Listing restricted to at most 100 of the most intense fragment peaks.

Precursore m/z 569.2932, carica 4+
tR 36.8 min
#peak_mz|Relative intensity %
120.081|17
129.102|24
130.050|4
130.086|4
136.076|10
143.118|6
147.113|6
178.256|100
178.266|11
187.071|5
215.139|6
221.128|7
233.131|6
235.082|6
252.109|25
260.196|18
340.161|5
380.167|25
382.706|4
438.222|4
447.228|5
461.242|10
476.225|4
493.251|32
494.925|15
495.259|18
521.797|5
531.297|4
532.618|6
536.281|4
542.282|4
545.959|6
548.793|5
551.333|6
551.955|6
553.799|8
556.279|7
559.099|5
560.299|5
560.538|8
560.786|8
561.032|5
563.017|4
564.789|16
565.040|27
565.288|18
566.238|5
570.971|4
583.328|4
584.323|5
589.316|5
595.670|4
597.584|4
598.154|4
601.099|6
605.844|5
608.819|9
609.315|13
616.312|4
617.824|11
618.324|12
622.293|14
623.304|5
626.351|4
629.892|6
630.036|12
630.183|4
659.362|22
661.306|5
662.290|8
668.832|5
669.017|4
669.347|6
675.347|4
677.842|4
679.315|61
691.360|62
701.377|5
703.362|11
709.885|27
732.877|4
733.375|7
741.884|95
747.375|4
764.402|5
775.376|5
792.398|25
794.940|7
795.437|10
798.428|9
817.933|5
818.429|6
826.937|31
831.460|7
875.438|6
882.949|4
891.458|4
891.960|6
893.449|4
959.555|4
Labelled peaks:
147.113 → y1 +K
260.196 → y2 +L
589.316 → y5 +AEE
703.362 → y6 +N
831.460 → y7 +K
959.555 → y8 +K
553.799 → y9^2+ +M(+15.99)
617.824 → y10^2+ +Q
691.360 → y11^2+ +F
461.242 → y11^3+
741.884 → y12^2+ +T
494.925 → y12^3+
798.428 → y13^2+ +L
532.618 → y13^3+
826.937 → y14^2+ +G
891.458 → y15^2+ +E
252.109 → b2 +NH
380.167 → b3 +Q
493.251 → b4 +L
622.293 → b5 +E
679.315 → b6 +G
340.161 → b6^2+
792.398 → b7 +L
893.449 → b8 +T
447.228 → b8^2+
129.102 → y1-18
130.086 → y1-17
521.797 → y9-64^2+
608.819 → y10-18^2+
609.315 → y10-17^2+
659.362 → y11-64^2+
709.885 → y12-64^2+
732.877 → y12-18^2+
733.375 → y12-17^2+
794.940 → y14-64^2+
817.933 → y14-18^2+
818.429 → y14-17^2+
882.949 → y15-17^2+
235.082 → b2-17
476.225 → b4-17
661.306 → b6-18
662.290 → b6-17
775.376 → b7-17
875.438 → b8-18
438.222 → b8-18^2+
764.402 → a7
564.789 → precursor-18^4+
565.040 → precursor-17^4+
187.071 → int EG
215.139 → int LT
120.081 → imm F
495.259 → y12^3+ isotope
565.288 → precursor-17^4+ isotope
618.324 → y10^2+ isotope
795.437 → y14-64^2+ isotope
891.960 → y15^2+ isotope
Candidate: NHQLEGLTFQM(+15.99)KKNAEELK
Probability: 99%
Precursor mass error: -1.6 ppm
Explained intensity: 71%
Bonds covered: 15 of 18
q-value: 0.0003
Protein match: Apolipoprotein A-IV (APOA4, P06727)
Taxon: Homo sapiens
Neutral mass: 2273.144 Da
Stretches of unproven order: N1-H2, A15-E17

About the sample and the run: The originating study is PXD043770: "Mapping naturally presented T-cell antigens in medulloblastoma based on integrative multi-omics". The sample derives from Homo sapiens. Conditions of this sample: material: brain tumor tissue; clinical group: medulloblastoma; extract: HLA class II immunoprecipitation (Tü39 and L243). Keep in mind that nobody digested this sample with a protease before measuring it. These are HCD spectra acquired on Orbitrap Fusion Lumos.